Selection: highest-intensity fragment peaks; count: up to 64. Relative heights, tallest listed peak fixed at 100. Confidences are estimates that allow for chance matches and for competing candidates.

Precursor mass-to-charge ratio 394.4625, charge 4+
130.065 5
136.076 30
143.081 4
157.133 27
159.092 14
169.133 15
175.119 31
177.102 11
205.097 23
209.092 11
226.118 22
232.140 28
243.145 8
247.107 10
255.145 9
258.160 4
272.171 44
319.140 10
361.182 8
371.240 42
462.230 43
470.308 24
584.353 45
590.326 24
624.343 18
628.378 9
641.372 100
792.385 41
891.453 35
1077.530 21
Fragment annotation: 143.081 (b2); 159.092 (immonium W); 175.119 (y1); 232.140 (y2); 361.182 (y3); 462.230 (y4); 590.326 (y5); 792.385 (y7); 891.453 (y8); 1077.530 (y9)
Proposed sequence: AAINKWVSN(+0.98)KTEGR (very high)
Modified residues: deamidation on N9 | Chemical formula: C68H111N21O22 | Precursor error: -0.2 ppm | Intensity explained: 35% | Bonds covered: 9 of 13 | Protein's organism: Homo sapiens

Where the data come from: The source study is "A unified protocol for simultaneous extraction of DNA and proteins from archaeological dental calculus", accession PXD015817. The sample material stems from Homo sapiens. Calculus UV irradiated, milled and subsampled; proteins extracted with the unified DNA/protein protocol or modified FASP from 2 or 10 mg; tryptic digests run by nanoLC-MS/MS on a Q Exactive HF with an ACQUITY UPLC M-Class system. Recorded for this sample: material: archaeological dental calculus. Enzyme: trypsin.